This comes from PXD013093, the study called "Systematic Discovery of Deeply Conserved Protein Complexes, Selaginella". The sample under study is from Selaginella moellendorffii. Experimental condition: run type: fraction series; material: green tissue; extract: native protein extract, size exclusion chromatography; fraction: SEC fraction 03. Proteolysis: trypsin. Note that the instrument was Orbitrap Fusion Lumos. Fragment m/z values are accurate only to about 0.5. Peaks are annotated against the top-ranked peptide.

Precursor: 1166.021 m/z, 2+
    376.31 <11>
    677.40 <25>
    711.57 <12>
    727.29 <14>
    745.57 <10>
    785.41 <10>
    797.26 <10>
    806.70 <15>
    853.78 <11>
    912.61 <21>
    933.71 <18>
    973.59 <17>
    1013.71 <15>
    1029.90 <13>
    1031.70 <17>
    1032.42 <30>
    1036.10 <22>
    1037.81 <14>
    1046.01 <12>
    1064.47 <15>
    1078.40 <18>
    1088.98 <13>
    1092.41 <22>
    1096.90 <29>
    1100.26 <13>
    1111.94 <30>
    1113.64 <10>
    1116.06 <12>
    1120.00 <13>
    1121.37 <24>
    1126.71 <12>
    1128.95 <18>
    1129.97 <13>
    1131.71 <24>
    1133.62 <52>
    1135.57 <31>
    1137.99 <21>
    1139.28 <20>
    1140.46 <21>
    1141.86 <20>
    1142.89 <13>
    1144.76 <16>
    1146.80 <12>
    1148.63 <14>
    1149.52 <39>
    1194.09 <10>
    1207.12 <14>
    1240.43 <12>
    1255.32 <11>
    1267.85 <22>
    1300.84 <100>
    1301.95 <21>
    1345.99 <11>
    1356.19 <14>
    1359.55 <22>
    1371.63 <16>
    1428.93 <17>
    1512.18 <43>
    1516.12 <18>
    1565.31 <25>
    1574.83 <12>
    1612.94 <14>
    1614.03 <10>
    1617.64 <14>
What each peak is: 376.31: y3 | 1300.84: y11 | 1301.95: y11 iso1 | 1371.63: y12
Best hit: VESAEGTDNGAPPM(+15.99)EEPVETQK
Assignment confidence: good
Close rivals: nothing close
Elemental formula: C95H151N25O41S | Calculated mass: 2330.0220 Da | Intensity explained: 12% | Bonds covered: 3 of 21 | Neutral mass: 2330.027 Da | Order not fixed by the main ion series: V1-G10, P12-E19, T20-K22